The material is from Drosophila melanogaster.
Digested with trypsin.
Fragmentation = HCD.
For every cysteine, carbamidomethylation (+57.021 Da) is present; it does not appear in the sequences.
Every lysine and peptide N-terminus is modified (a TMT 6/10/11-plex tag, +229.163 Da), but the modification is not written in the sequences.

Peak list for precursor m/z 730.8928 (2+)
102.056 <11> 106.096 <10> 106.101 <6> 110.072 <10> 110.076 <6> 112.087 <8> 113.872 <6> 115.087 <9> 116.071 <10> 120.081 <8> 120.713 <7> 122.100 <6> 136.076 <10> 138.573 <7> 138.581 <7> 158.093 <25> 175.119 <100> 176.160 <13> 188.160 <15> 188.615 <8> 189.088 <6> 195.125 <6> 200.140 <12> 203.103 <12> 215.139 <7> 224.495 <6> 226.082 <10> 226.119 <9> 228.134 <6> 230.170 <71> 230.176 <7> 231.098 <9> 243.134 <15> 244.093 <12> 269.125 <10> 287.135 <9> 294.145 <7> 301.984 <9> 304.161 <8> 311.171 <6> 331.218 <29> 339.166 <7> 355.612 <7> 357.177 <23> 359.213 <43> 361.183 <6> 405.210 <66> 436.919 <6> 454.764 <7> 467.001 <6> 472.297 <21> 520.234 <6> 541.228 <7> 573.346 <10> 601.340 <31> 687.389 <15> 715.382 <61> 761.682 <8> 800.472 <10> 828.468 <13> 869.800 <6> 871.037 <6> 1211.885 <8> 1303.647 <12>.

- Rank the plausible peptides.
  ELENLLDTER
Confidence: near certain

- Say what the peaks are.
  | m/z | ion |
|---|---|
| 175.12 | y1 |
| 230.17 | whole tag |
| 405.21 | y3 |
| 715.38 | b4 |
| 359.21 | b1 |
| 601.34 | b3 |
| 331.22 | a1 |
| 158.09 | y1-NH3 |
| 357.18 | internal-LEN |
| 472.30 | b2 |
| 687.39 | a4 |
| 243.13 | internal-LE |
| 828.47 | b5 |
| 244.09 | internal-EN |
| 203.10 | internal-TE-CO |
| 200.14 | internal-NL-CO |
| 102.06 | imm E |
| 800.47 | a5 |
| 573.35 | a3 |
| 226.08 | internal-EN-H2O |
| 287.14 | y2-NH3 |
| 231.10 | internal-TE |
| 112.09 | imm R-NH3 |
| 304.16 | y2 |
| 215.14 | internal-LE-CO |
| 339.17 | internal-LEN-H2O |
| 228.13 | internal-NL |
| 520.23 | y4 |

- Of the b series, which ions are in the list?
  b1, b2, b3, b4 and b5.

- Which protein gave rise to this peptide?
  Lamin-C (LamC, Q03427), residues 337 to 346.

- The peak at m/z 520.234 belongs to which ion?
  The identity of the m/z 520.234 peak is y4: the last 4 residues (DTER), charge 1+.

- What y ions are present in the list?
  y1, y2, y3 and y4.